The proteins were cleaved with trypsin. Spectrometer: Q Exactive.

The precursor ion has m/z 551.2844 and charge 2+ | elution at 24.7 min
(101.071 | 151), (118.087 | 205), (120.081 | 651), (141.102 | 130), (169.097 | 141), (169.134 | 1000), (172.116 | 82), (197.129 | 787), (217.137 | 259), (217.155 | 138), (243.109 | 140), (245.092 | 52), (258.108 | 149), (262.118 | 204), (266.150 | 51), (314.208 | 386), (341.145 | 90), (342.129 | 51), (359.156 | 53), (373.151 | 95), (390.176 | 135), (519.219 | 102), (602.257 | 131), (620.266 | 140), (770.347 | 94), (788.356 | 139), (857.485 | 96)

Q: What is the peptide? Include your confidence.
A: FNQETPAPVV (very high)

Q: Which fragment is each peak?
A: 101.07: Q immonium, 118.09: y1, 120.08: F immonium, 141.10: int PA-CO, 169.10: int PA, 169.13: int PV-CO, 197.13: int PV, 217.16: y2, 243.11: int NQ, 245.09: b2-NH3, 258.11: int QE, 262.12: b2, 266.15: int PAP, 314.21: y3, 341.15: int QET-H2O, 359.16: int QET, 373.15: b3-NH3, 390.18: b3, 519.22: b4, 602.26: b5-H2O, 620.27: b5, 770.35: b7-H2O, 788.36: b7

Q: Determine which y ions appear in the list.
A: y1, y2 and y3.

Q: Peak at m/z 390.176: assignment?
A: m/z 390.176 corresponds to b3, i.e. the first 3 residues (FNQ), charge 1+.

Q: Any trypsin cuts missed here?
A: No site was missed.